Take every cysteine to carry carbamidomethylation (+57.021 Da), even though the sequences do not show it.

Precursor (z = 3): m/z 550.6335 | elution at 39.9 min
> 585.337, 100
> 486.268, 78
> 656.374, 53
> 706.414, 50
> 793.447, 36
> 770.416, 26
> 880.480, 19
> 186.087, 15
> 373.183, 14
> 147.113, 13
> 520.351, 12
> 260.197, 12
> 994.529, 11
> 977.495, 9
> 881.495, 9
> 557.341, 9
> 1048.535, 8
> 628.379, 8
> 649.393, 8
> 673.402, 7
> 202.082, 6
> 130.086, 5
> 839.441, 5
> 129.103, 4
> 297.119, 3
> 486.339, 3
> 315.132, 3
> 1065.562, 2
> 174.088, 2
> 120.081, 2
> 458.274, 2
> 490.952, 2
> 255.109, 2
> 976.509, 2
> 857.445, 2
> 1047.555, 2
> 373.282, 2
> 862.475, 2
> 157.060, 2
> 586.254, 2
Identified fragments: 120.08 [imm. F]; 129.10 [y1-H2O]; 130.09 [y1-NH3]; 147.11 [y1]; 174.09 [int(NS-CO)]; 186.09 [int(AN)]; 202.08 [int(NS)]; 260.20 [y2]; 373.18 [b3]; 373.28 [y3]; 458.27 [a4]; 486.27 [b4]; 520.35 [y4]; 557.34 [a5]; 585.34 [b5]; 628.38 [a6]; 649.39 [y5]; 656.37 [b6]; 706.41 [y6]; 770.42 [b7]; 793.45 [y7]; 839.44 [b8-H2O]; 857.45 [b8]; 862.48 [y8-H2O]; 880.48 [y8]; 976.51 [y9-H2O]; 977.50 [y9-NH3]; 994.53 [y9]; 1047.56 [y10-H2O]; 1048.54 [y10-NH3]; 1065.56 [y10]
Possible identities:
1. RSEIVANSSGEFILK (confidence 0.99)
PTMs: none
Elemental formula: C72H120N20O24
Calculated mass: 1648.8784 Da
Precursor mass error: +0.1 ppm
Explained intensity: 94%
Bonds covered: 12 of 14
Protein: Sentrin-specific protease 6 (SENP6, Q9GZR1)
Observed mass: 1648.879 Da
Order taken from the database: R1-E3

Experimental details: The sample was sourced from Homo sapiens. Digestion protease: trypsin. The method of fragmentation was HCD.